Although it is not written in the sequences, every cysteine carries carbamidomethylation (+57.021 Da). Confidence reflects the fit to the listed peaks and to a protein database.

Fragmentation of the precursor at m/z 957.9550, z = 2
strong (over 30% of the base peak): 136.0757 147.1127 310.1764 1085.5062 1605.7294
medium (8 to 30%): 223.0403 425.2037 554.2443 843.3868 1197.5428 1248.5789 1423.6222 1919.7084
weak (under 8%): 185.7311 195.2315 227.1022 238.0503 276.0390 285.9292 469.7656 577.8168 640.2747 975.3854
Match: IVDRDEDLEYLEDYK
Confidence in the match: confident
Modified residues: none; Chemical formula: C84H127N19O32; Error: +3.1 ppm; Backbone bonds with an ion: 7 of 14; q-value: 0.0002; Protein match: Uncharacterized protein (NVIE_013660, A0A060HJZ5); Position in protein: 165-179; Order not fixed by the main ion series: I1-D7, L8-E9
Interpreted peaks: [(147.1127, "y1 +K"), (310.1764, "y2 +Y"), (425.2037, "y3 +D"), (554.2443, "y4 +E"), (843.3868, "b7"), (1085.5062, "b9 +LE"), (1248.5789, "b10 +Y"), (1605.7294, "b13 +LED"), (136.0757, "Y immonium")]

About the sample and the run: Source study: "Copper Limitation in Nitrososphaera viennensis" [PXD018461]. The origin of the sample is Nitrososphaera viennensis EN76. Sample conditions: strain: EN76; material: cells; treatment: copper limitation (TETA chelator); time: 13 days; extract: TRIzol protein extract. Proteins were digested with trypsin. Acquired on Q Exactive Plus. Where isotope peaks gave a fragment's charge, it was converted to its singly charged m/z.